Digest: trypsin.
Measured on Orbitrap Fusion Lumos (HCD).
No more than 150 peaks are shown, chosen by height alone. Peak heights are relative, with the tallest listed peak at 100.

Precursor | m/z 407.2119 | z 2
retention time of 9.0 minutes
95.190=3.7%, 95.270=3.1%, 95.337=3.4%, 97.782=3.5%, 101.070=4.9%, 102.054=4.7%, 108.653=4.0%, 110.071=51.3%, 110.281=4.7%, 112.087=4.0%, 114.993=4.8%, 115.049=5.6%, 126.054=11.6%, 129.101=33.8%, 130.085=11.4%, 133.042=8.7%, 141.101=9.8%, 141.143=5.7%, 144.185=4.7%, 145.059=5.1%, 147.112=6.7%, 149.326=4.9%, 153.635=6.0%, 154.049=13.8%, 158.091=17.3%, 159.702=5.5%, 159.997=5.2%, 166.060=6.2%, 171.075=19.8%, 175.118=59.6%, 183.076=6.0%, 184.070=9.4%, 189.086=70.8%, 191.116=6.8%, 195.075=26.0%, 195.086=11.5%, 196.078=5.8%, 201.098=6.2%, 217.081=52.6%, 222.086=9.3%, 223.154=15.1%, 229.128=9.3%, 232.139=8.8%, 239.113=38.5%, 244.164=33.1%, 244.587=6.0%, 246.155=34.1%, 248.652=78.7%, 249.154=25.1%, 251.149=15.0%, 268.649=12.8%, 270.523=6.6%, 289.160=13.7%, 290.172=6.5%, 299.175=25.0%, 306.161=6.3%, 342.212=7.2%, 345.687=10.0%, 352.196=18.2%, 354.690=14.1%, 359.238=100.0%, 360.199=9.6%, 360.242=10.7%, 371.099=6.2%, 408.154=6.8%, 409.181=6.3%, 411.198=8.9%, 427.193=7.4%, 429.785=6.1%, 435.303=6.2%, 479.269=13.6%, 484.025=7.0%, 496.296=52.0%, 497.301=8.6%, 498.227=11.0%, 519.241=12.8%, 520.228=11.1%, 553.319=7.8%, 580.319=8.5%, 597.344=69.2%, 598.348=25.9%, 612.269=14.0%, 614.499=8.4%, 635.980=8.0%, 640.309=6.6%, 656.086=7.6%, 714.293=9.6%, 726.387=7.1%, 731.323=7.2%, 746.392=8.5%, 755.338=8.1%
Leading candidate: SETHIAR
Confidence in the match: almost certain
Mods: none
Mass error: -5.9 ppm
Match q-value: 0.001
Precursor neutral mass: 812.409 Da
Residues whose order the peaks leave open: none
Explained peaks: y3 = 359.238; y4 2+ = 248.652; a2 = 189.086; y5 = 597.344; y1 = 175.118; b2 = 217.081; y4 = 496.296; immonium H = 110.071; internal TH = 239.113; y2 = 246.155; y5 13C = 598.348; y4 2+ 13C = 249.154; y5 2+ = 299.175; internal THI = 352.196; y1-NH3 = 158.091; internal HI-CO = 223.154; internal HI = 251.149; y6-H2O 2+ = 354.690; y4-NH3 = 479.269; y3 13C = 360.242; y2-NH3 = 229.128; y4 13C = 497.301; y5-NH3 = 580.319; y3-NH3 = 342.212; y6 = 726.387; y5-H2O 2+ = 290.172; immonium E = 102.054; immonium R-NH3 = 112.087